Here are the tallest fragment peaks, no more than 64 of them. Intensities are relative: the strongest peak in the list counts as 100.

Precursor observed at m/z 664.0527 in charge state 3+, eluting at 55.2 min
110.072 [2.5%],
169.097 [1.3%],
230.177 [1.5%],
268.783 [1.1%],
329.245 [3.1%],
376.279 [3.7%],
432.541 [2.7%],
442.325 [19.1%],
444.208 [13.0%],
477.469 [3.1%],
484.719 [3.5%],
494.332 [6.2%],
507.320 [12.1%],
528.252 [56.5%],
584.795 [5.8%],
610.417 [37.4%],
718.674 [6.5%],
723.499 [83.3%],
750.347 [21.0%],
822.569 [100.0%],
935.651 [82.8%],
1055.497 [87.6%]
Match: [TMT6plex]-VLPALVIPAHY[Phospho]MK[TMT6plex], 99%
Mods: a TMT 6/10/11-plex tag on the N-terminus, phosphorylation on Y11 and a TMT 6/10/11-plex tag on K13
Chemical formula: C86[13C]8H155N18[15N]2O22PS
Calculated mass: 1989.1292 Da
Error: +3.5 ppm
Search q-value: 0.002
Protein: Protein FAM171A1 (FAM171A1, Q5VUB5)
Location: 577-589
Taxon: Homo sapiens
Observed mass: 1989.136 Da
Order taken from the database: V1-L2, P3-A4, P8-A9
Assignments: H immonium = 110.072 | int(PA) = 169.097 | y1 = 376.279 | b2 = 442.325 | y4++ = 444.208 | int(PALVI) = 494.332 | y2 = 507.320 | y6++ = 528.252 | y7++ = 584.795 | b4 = 610.417 | b5 = 723.499 | y3 = 750.347 | b6 = 822.569 | b7 = 935.651 | y6 = 1055.497

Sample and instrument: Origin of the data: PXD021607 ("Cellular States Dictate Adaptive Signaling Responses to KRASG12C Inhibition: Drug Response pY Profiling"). Organism(s): Homo sapiens. Recorded for this sample: material: KRAS G12C lung cancer cell lines; genotype: KRAS G12C; extract: phosphotyrosine peptide enrichment (anti-pY-1000 and IMAC). Cleavage enzyme: trypsin. Note that the instrument was Q Exactive.